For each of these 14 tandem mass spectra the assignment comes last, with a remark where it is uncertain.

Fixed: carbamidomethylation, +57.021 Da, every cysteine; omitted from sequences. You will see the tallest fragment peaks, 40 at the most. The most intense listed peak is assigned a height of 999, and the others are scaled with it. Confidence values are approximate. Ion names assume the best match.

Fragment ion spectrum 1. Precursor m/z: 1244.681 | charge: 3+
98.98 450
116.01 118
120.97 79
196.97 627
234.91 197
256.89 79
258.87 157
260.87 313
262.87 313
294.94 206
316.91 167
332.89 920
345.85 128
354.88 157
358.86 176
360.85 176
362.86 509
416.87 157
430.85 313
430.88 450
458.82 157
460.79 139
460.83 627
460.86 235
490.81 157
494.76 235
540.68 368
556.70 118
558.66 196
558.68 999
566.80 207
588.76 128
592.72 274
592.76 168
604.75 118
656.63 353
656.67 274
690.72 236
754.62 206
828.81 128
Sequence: unassigned

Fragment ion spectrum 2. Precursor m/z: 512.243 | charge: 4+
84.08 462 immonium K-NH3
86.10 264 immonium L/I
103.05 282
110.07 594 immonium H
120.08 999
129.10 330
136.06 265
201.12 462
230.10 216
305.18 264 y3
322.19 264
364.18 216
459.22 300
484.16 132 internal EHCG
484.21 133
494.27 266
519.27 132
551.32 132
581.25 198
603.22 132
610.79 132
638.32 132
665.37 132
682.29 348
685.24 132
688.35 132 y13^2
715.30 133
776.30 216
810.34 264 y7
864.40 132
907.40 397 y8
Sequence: FPEHCGIGIKPCSEEGTK (0.60)

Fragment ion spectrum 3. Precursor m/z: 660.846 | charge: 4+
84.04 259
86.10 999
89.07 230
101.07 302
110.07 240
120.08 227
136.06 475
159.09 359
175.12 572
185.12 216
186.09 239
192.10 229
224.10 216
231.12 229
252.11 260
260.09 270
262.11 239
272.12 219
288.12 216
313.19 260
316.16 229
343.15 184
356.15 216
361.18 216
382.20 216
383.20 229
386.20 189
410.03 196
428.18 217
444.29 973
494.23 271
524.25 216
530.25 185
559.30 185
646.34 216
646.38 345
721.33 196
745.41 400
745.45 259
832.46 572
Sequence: no reliable match

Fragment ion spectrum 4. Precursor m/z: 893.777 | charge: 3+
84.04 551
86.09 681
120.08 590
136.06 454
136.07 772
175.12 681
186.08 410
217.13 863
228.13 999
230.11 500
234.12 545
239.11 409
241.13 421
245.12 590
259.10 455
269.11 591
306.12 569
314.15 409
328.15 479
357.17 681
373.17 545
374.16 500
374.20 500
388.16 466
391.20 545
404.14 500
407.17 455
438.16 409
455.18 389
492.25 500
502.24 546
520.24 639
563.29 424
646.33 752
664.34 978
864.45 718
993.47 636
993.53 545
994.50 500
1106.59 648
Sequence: no peptide assigned

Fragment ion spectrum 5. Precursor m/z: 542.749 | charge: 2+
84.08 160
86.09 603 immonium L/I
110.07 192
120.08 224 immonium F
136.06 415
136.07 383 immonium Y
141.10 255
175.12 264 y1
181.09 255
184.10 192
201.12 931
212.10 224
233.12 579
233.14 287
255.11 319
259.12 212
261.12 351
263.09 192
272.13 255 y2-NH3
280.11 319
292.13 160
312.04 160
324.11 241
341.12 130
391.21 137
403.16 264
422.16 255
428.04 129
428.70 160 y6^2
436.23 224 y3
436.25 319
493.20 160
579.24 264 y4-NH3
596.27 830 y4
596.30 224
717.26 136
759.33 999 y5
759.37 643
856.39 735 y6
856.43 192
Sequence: DLPYCFNR (0.90)

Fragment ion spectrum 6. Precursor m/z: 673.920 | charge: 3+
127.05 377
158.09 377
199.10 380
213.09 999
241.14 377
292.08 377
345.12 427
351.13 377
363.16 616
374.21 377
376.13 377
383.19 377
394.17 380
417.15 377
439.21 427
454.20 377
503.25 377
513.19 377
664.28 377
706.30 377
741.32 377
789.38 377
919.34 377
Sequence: no reliable match

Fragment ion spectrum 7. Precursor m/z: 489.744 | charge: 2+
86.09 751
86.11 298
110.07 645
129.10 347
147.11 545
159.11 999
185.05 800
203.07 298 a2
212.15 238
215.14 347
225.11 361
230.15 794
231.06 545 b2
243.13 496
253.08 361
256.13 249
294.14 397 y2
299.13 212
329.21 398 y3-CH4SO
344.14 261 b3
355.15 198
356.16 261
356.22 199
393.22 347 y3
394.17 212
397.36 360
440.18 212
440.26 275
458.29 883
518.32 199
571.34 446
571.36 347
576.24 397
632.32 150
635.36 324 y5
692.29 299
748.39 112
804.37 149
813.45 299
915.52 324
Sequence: DDIIEVM[+15.9949]K (0.40)

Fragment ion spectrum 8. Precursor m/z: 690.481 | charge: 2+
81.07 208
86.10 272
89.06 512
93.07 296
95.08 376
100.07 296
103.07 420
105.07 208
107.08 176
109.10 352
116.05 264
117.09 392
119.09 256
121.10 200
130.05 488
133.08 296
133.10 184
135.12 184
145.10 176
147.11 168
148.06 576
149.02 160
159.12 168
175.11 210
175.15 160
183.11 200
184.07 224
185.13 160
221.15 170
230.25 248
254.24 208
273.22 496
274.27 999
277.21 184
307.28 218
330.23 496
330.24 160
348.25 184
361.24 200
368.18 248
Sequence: no reliable match

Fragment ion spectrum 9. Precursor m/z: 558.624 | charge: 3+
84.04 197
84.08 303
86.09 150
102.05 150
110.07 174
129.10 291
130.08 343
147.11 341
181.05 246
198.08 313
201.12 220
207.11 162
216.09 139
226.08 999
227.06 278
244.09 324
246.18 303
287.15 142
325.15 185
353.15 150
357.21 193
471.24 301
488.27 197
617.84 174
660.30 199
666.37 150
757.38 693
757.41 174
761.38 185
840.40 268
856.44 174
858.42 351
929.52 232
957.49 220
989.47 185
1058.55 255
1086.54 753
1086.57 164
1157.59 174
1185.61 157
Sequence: no confident match

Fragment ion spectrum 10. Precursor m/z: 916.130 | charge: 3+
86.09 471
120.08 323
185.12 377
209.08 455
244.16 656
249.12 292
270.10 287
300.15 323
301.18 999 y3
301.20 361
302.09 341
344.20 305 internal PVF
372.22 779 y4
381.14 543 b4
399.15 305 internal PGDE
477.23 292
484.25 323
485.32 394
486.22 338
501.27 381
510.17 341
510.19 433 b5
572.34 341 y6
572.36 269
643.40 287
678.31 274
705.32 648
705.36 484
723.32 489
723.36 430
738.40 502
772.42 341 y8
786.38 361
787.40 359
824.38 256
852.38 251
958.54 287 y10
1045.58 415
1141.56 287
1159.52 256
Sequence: [-17.0265]-QPGDEPVFTSTLALDM[+15.9949]SSVEASLAGPK (0.90)

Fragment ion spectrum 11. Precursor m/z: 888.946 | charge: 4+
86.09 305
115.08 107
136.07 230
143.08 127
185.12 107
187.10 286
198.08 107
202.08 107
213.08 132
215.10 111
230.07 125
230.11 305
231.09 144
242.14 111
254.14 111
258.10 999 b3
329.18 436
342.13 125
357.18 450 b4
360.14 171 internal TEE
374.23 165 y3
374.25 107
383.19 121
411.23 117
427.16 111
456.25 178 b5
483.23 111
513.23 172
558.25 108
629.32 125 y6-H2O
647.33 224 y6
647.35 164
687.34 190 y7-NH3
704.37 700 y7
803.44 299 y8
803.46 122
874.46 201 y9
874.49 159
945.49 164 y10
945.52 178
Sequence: AADVVTEEANSNTEEGLTQLATSYIAAVGGTDNLK (0.90)

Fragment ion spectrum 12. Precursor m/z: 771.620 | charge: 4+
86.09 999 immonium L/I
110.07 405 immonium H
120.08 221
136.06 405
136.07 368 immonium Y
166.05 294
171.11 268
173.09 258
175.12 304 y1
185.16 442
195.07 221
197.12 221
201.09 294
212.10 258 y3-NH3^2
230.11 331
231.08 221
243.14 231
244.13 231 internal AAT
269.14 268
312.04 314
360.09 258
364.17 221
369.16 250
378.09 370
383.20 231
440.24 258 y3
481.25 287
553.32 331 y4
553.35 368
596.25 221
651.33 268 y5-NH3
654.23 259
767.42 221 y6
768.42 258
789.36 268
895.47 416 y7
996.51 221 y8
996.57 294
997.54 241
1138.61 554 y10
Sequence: IVDDM[+15.9949]FETM[+15.9949]YAEKGIGLAATQVDIHQR (0.90)

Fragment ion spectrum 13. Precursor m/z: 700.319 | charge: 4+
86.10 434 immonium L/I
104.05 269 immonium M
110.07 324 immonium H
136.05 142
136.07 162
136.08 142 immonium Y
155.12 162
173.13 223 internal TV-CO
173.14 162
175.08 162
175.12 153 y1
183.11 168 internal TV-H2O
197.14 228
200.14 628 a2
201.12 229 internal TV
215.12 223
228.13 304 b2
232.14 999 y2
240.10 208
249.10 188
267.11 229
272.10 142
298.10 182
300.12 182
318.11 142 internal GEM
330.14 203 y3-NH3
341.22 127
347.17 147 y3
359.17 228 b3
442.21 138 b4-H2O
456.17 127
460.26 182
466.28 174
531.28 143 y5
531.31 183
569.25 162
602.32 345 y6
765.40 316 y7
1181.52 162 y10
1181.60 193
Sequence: NLMTVGEMSSTSLEHCQQYAALDGR (0.90)

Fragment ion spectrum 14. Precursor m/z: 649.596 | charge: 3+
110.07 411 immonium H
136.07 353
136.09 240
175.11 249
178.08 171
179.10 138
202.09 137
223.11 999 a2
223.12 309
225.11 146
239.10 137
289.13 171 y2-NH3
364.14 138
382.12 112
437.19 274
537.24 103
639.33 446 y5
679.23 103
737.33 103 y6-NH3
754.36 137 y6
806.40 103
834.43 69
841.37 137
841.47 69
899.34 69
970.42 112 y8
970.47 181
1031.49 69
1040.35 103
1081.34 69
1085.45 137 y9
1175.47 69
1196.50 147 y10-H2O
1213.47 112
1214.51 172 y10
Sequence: SYEESHEDESDSVFMR (0.90)

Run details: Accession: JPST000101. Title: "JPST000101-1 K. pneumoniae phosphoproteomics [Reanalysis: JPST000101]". Sample organism: Klebsiella pneumoniae. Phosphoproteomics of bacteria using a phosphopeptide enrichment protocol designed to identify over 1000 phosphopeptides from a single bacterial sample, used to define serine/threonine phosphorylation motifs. The protease used was trypsin. Mass spectrometer: TripleTOF 5600.